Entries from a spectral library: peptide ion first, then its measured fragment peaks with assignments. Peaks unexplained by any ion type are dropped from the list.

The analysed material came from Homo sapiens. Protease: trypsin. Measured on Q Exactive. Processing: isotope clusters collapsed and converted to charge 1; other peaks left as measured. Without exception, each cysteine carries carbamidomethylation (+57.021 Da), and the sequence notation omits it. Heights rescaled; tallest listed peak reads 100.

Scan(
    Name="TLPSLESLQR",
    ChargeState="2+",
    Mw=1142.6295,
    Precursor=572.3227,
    mz=[185.09,187.14,197.13,201.12,215.14,243.13,280.16,286.15,298.17,303.18,330.17,416.27,427.22,503.29,632.34,745.42,814.44,832.45,911.49,929.51],
    abundance=[14,46,1,4,9,3,7,3,2,1,1,2,2,26,22,38,2,80,3,100],
    assignment=["PS internal","a2","b2-H2O","SL internal","b2","LE internal","LPS-H2O internal","y2-NH3","LPS internal","y2","SLE internal","y3","PSLE internal","y4","y5","y6","y7-H2O","y7","y8-H2O","y8"]
)
Certainty: near certain